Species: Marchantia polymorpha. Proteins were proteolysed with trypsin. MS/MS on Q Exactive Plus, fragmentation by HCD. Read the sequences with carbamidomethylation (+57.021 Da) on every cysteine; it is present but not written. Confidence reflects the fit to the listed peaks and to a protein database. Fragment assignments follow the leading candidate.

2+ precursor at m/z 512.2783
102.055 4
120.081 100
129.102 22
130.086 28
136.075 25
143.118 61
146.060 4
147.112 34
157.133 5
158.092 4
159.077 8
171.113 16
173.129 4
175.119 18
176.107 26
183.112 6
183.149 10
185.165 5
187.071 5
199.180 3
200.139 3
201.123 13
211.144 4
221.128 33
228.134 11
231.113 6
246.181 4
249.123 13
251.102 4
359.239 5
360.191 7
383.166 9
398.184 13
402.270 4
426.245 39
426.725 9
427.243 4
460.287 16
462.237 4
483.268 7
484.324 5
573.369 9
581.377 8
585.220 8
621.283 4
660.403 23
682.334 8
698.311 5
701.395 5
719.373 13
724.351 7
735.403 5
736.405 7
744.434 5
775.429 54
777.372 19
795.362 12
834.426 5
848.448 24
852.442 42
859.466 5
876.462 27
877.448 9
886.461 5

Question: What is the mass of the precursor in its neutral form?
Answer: Mass (neutral) 1022.542 Da, computed as (m/z − 1.00728) × 2.

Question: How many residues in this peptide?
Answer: 9 residues.

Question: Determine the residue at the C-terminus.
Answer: Arginine, symbol R.

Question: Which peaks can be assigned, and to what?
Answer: 120.081 imm F, 775.429 y7, 221.128 a2, 660.403 y6, 175.119 y1, 460.287 y4, 249.123 b2, 573.369 y5, 231.113 b2-H2O, 359.239 y3, 158.092 y1-NH3

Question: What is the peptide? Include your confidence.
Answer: FTDSLTALR, 0.99